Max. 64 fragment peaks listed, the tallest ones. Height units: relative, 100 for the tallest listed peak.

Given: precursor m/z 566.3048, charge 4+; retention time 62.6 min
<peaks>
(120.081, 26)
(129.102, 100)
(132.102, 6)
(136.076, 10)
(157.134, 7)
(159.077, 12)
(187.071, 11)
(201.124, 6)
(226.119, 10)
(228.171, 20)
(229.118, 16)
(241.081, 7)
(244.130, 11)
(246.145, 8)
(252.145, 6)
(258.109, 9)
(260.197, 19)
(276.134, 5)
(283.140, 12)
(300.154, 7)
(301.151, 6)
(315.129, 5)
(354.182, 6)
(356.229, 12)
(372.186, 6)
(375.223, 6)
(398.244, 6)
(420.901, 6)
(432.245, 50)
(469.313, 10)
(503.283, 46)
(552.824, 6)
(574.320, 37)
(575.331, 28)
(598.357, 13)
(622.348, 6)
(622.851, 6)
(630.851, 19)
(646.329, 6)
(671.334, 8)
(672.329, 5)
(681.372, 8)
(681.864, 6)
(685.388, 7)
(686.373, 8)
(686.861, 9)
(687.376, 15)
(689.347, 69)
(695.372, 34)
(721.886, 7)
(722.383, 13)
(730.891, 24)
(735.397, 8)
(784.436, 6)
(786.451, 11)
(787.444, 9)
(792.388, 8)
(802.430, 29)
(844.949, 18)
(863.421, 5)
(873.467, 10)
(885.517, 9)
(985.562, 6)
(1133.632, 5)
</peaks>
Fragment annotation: 132.102 y1 +L; 260.197 y2 +K; 375.223 y3 +D; 432.245 y4 +G; 503.283 y5 +A; 252.145 y5++; 574.320 y6 +A; 689.347 y7 +D; 802.430 y8 +L; 873.467 y9 +A; 228.171 b2 +VK; 356.229 b3 +Q; 469.313 b4 +I; 598.357 b5 +E; 685.388 b6 +S; 985.562 b9 +KTA; 630.851 b11++ +FQ; 420.901 b11+++; 695.372 b12++ +E; 730.891 b13++ +A; 844.949 b15++ +LD; 671.334 y7-H2O; 398.244 b7-H2O++; 686.373 b12-H2O++; 686.861 b12-NH3++; 721.886 b13-H2O++; 722.383 b13-NH3++; 159.077 internal DA-CO; 187.071 internal DA; 201.124 internal LD-CO; 229.118 internal LD; 244.130 internal DK; 258.109 internal QE; 276.134 internal FQ; 300.154 internal ALD; 301.151 internal GDK; 315.129 internal DAAG; 372.186 internal AGDK; 120.081 F immonium
Best candidate: VKQIESKTAFQEALDAAGDKL
Confidence: confident, 98%
Also possible: none
Monoisotopic mass: 2261.1903 Da; Mass error: -0.1 ppm; Explained intensity: 67%; Order not fixed by the main ion series: V1-K2, K7-A9, F10-Q11

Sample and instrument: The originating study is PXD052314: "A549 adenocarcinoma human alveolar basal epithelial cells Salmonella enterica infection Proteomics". Organisms in this study: Escherichia coli and Homo sapiens. Conditions of this sample: strain: A549; material: cells. The analysis was done without digesting the sample with a protease. Tandem mass spectra were obtained on Orbitrap Exploris 480 by means of HCD fragmentation.